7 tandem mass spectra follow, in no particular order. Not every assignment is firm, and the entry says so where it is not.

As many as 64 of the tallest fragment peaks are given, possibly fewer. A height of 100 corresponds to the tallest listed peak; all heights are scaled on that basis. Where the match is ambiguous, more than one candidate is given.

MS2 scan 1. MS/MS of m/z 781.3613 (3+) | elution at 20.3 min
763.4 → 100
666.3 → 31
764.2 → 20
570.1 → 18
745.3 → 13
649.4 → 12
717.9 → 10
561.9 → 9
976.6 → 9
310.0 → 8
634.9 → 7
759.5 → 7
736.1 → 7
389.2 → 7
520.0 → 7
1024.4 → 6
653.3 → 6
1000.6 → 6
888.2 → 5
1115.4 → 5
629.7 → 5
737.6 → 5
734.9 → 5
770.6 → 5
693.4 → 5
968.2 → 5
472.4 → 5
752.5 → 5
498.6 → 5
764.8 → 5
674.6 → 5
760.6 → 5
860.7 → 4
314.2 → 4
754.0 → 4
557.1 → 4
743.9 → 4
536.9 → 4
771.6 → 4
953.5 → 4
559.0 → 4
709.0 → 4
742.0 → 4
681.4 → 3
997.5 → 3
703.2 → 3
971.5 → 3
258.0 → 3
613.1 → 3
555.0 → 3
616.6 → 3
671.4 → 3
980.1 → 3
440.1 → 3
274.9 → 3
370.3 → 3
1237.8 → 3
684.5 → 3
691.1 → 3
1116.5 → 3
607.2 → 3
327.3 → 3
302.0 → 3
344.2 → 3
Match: no confident match

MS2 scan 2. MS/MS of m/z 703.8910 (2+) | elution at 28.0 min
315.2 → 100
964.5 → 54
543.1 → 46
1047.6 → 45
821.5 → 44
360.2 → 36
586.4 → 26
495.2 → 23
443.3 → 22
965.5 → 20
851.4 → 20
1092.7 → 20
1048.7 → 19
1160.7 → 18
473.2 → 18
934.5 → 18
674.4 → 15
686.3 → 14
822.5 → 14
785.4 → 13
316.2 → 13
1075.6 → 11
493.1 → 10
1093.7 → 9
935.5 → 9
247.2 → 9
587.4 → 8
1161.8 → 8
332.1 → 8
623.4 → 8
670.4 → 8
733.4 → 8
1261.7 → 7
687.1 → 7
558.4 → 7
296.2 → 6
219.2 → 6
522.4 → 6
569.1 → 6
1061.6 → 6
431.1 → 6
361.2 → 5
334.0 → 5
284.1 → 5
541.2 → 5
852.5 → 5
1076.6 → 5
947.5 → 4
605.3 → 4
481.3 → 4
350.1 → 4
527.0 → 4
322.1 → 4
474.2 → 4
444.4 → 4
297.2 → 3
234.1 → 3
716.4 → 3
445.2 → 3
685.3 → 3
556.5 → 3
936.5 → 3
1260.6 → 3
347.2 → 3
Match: M(ox)VILLC(triox)NLKPAK
Certainty: probable, 90%
Chemical formula: C61H111N15O18S2
Bond coverage: 9 of 11
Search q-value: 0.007
Protein: Aminoacyl tRNA synthase complex-interacting multifunctional protein 1 (AIMP1, Q12904)
Location: 206-217
Ions assigned: 315.2 y3; 443.3 y4; 556.5 y5; 670.4 y6; 821.5 y7; 934.5 y8; 1047.6 y9; 1160.7 y10; 247.2 b2; 360.2 b3; 473.2 b4; 586.4 b5; 851.4 b7; 964.5 b8; 1092.7 b9; 1260.6 b11; 947.5 b8-NH3; 1075.6 b9-NH3; 219.2 a2; 558.4 a5; 361.2 b3 isotope; 444.4 y4 isotope; 474.2 b4 isotope; 587.4 b5 isotope; 822.5 y7 isotope; 852.5 b7 isotope; 935.5 y8 isotope; 965.5 b8 isotope; 1048.7 y9 isotope; 1076.6 b9-NH3 isotope; 1093.7 b9 isotope; 1161.8 y10 isotope

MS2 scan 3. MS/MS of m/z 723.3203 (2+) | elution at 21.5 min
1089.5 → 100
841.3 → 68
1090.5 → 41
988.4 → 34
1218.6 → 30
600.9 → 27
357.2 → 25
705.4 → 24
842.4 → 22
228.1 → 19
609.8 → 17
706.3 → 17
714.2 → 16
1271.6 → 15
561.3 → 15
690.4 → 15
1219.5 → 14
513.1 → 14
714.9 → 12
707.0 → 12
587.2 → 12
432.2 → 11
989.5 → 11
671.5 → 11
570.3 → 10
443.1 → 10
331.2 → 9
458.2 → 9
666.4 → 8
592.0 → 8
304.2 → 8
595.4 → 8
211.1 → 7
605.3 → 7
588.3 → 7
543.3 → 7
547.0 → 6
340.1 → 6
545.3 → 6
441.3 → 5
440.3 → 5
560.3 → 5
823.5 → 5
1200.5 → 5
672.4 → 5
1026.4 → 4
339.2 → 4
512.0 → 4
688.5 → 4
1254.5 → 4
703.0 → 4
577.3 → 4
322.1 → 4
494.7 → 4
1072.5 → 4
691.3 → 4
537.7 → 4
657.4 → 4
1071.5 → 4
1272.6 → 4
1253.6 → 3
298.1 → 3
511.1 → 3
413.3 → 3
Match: NLETFC(triox)EETRR
Certainty: probable, 90%
Chemical formula: C57H92N18O24S
Bond coverage: 10 of 10
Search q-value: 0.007
Protein: Leucine--tRNA ligase, cytoplasmic (LARS1, Q9P2J5)
Location: 549-559
Ions assigned: 331.2 y2; 432.2 y3; 561.3 y4; 690.4 y5; 841.3 y6; 988.4 y7; 494.7 y7++; 1089.5 y8; 545.3 y8++; 1218.6 y9; 609.8 y9++; 666.4 y10++; 228.1 b2; 357.2 b3; 458.2 b4; 605.3 b5; 1271.6 b10; 543.3 y4-H2O; 823.5 y6-H2O; 1071.5 y8-H2O; 1072.5 y8-NH3; 1200.5 y9-H2O; 600.9 y9-H2O++; 211.1 b2-NH3; 339.2 b3-H2O; 340.1 b3-NH3; 440.3 b4-H2O; 441.3 b4-NH3; 587.2 b5-H2O; 1253.6 b10-H2O; 1254.5 b10-NH3; 577.3 a5; 714.2 prec-H2O++; 691.3 y5 isotope; 842.4 y6 isotope; 989.5 y7 isotope; 1090.5 y8 isotope; 1219.5 y9 isotope; 1272.6 b10 isotope

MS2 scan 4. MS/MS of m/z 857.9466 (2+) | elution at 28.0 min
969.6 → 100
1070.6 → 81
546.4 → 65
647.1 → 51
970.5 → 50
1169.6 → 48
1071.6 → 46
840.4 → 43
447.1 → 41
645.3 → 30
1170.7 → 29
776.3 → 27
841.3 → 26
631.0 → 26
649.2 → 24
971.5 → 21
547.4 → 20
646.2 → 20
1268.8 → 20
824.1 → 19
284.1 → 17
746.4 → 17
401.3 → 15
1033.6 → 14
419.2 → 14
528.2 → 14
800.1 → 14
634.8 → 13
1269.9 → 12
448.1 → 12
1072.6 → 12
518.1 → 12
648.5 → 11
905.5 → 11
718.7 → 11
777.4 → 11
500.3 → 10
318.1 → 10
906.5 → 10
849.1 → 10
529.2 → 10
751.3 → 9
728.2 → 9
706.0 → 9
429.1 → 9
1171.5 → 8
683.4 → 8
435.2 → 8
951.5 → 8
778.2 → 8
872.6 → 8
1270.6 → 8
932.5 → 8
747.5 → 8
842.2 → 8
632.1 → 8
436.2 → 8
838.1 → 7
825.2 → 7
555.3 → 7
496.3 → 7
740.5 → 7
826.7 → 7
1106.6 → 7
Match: (fo)-TPGYVVTPHTM(ox)NLLK
Certainty: probable, 85%
Chemical formula: C77H123N19O23S
Bond coverage: 6 of 14
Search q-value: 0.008
Protein: Glutamine--tRNA ligase (QARS1, P47897)
Location: 240-254
Ions assigned: 872.6 y7; 969.6 y8; 1070.6 y9; 1169.6 y10; 1268.8 y11; 284.1 b3; 447.1 b4; 546.4 b5; 645.3 b6; 746.4 b7; 951.5 y8-H2O; 429.1 b4-H2O; 528.2 b5-H2O; 419.2 a4; 849.1 prec-H2O++; 448.1 b4 isotope; 547.4 b5 isotope; 747.5 b7 isotope; 970.5 y8 isotope; 1071.6 y9 isotope; 1170.7 y10 isotope; 1269.9 y11 isotope

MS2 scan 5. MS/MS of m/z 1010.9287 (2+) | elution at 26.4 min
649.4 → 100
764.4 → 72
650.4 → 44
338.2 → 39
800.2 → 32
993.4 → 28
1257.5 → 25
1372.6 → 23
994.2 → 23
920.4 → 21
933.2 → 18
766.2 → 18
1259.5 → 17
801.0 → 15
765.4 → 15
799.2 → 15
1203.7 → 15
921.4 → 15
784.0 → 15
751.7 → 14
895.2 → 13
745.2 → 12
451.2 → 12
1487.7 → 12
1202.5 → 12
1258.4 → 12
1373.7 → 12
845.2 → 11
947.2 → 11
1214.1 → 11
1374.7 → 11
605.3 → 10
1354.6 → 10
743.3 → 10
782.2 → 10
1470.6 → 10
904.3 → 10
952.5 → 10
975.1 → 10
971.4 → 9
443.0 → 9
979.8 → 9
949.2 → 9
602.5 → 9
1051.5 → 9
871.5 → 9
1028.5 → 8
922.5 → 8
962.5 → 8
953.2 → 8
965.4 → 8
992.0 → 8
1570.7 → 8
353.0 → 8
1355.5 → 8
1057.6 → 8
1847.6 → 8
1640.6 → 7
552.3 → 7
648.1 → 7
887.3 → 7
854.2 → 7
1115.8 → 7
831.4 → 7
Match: IDMSSNNGC(triox)MRDPTLYR
Certainty: probable, 90%
Chemical formula: C79H129N25O31S3
Bond coverage: 12 of 16
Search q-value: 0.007
Protein: Bifunctional glutamate/proline--tRNA ligase (EPRS1, P07814)
Location: 342-358
Ions assigned: 338.2 y2; 451.2 y3; 552.3 y4; 649.4 y5; 764.4 y6; 920.4 y7; 1051.5 y8; 1202.5 y9; 1259.5 y10; 1487.7 y12; 831.4 y14++; 648.1 b6; 1257.5 b11; 1372.6 b12; 1570.7 b14; 1470.6 y12-NH3; 745.2 b7-NH3; 953.2 b9-NH3; 650.4 y5 isotope; 765.4 y6 isotope; 921.4 y7 isotope; 1258.4 b11 isotope

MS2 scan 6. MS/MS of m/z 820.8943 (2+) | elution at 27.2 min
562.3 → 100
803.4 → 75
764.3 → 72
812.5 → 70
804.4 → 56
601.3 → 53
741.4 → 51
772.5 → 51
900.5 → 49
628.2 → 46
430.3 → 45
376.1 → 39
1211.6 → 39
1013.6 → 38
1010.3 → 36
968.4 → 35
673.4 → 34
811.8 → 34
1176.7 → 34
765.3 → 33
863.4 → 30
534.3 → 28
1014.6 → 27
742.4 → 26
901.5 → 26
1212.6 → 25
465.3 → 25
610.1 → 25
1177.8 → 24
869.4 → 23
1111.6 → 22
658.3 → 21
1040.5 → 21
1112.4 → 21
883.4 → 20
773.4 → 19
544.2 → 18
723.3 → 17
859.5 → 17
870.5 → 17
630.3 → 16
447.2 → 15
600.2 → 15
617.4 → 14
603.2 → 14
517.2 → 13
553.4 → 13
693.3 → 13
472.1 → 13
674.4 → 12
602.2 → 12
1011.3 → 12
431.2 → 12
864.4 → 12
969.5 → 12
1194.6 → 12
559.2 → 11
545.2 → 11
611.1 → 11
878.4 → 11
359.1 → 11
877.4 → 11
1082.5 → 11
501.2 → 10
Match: (fo)-HGNQYIQVNEPWK
Certainty: likely, 65%
Ions assigned: 430.3 y3; 559.2 y4; 673.4 y5; 772.5 y6; 900.5 y7; 1013.6 y8; 1176.7 y9; 465.3 b4; 628.2 b5; 741.4 b6; 869.4 b7; 968.4 b8; 1082.5 b9; 1211.6 b10; 883.4 y7-NH3; 447.2 b4-H2O; 723.3 b6-H2O; 1194.6 b10-NH3; 600.2 a5; 811.8 prec-H2O++; 431.2 y3 isotope; 674.4 y5 isotope; 742.4 b6 isotope; 773.4 y6 isotope; 870.5 b7 isotope; 901.5 y7 isotope; 969.5 b8 isotope; 1014.6 y8 isotope; 1177.8 y9 isotope; 1212.6 b10 isotope

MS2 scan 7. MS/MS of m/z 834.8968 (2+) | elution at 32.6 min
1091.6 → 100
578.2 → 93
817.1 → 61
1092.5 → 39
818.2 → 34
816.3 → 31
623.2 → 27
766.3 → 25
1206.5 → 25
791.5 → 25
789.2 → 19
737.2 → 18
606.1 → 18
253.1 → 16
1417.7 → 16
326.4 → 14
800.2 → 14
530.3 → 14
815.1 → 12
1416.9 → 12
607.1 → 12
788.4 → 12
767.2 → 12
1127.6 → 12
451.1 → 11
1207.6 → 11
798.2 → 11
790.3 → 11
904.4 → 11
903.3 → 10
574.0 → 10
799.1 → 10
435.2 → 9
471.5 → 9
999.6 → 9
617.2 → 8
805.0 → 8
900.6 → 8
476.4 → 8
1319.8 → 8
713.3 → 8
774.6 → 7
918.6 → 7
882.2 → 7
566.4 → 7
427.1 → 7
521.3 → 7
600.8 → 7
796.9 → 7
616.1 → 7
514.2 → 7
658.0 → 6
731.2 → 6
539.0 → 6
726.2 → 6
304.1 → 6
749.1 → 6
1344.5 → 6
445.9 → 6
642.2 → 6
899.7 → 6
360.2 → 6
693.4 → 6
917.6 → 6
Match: (fo)-SHPLDPIDTVDFER
Certainty: possible, 60%
Ions assigned: 304.1 y2; 451.1 y3; 566.4 y4; 766.3 y6; 1091.6 y9; 1206.5 y10; 1319.8 y11; 1416.9 y12; 253.1 b2; 578.2 b5; 788.4 b7; 903.3 b8; 435.2 a4; 767.2 y6 isotope; 1092.5 y9 isotope; 1207.6 y10 isotope

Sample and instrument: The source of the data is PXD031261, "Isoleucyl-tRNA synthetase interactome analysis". The sample originates from Homo sapiens. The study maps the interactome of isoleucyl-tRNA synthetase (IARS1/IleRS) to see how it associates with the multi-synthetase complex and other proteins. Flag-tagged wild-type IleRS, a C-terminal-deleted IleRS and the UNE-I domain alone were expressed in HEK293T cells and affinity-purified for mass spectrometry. Experimental condition: strain: HEK293T; material: cells; extract: anti-Flag affinity purification eluate, in-gel tryptic digest. Protease used: trypsin. Spectra were recorded on Orbitrap Fusion Lumos using CID fragmentation. The fragment scans are low resolution (about ±0.5 m/z).